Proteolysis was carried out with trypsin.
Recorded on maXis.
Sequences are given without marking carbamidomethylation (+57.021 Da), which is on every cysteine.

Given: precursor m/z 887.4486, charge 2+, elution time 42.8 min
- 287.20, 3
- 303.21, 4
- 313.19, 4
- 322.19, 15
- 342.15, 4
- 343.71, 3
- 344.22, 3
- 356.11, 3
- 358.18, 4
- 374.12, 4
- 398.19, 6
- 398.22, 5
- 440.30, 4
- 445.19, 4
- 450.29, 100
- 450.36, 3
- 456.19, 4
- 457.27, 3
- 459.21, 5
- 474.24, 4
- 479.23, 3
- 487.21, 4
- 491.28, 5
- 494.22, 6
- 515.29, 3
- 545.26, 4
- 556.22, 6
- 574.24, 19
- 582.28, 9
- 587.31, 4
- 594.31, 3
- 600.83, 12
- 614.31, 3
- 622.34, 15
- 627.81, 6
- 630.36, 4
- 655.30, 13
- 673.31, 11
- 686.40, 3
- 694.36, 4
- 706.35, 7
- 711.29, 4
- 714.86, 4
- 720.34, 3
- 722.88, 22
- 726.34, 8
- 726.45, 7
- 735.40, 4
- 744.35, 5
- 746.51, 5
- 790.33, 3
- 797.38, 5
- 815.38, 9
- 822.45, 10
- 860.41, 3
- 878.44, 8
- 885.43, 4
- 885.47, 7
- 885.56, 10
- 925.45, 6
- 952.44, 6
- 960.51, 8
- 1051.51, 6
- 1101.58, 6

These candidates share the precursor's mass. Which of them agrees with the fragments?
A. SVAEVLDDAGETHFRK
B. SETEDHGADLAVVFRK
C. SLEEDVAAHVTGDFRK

C

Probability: 99%
Ion assignments:
y2 +RK	303.21
y3 +F	450.29
y5 +GD	622.34
y7 +VT	822.45
y10 +AAH	1101.58
y11++ +V	600.83
b4	459.21
b5 +D	574.24
b6 +V	673.31
b7 +A	744.35
b8 +A	815.38
b9 +H	952.44
b10 +V	1051.51
y6-NH3	706.35
b5-H2O	556.22
b6-H2O	655.30
b8-H2O	797.38
precursor-H2O++	878.44
int EED	374.12
int LEED	487.21